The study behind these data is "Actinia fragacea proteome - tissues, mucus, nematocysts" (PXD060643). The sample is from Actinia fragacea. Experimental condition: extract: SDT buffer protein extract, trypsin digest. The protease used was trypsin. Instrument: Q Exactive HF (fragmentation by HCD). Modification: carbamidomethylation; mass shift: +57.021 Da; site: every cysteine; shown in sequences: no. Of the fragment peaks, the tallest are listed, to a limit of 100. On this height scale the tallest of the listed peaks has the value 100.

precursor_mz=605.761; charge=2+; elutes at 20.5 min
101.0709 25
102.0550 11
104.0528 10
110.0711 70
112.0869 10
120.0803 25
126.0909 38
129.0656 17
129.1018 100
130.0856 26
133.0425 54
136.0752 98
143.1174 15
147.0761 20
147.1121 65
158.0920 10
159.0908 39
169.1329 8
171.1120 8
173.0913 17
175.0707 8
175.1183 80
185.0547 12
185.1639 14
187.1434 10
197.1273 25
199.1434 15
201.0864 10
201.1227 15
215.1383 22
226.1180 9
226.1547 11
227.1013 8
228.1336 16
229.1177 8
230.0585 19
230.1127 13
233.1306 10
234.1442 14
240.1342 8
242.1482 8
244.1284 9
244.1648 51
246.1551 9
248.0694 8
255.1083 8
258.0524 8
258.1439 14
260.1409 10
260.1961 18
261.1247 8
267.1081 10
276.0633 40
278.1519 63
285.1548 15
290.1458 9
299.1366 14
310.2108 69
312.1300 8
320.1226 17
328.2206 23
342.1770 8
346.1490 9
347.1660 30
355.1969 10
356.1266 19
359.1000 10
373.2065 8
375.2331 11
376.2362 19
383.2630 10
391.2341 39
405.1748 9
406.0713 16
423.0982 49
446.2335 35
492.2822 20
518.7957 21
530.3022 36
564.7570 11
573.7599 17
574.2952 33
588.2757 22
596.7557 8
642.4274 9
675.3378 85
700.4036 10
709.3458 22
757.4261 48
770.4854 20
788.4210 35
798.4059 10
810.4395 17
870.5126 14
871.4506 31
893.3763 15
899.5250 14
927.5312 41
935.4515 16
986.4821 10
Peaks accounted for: [(675.34, "y6"), (175.12, "y1"), (133.04, "a1"), (423.10, "b3"), (276.06, "b2"), (788.42, "y7"), (446.23, "y4"), (574.30, "y5"), (347.17, "y3"), (101.07, "imm(Q)"), (573.76, "prec-CH4SO 2+"), (935.45, "y8"), (285.15, "int QVG"), (986.48, "y9-CH4SO"), (112.09, "imm(R-NH3)"), (104.05, "imm(M)"), (158.09, "y1-NH3"), (359.10, "b3-CH4SO"), (290.15, "y2"), (248.07, "a2"), (258.05, "b2-H2O"), (596.76, "prec-H2O 2+")]
Sequence: CDM[Oxidation]LTQVGDR
Estimated probability: 0.99
Mods: oxidation on M3
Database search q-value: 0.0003
Measured neutral mass: 1209.507 Da
Peptide ends: one end was not made by the enzyme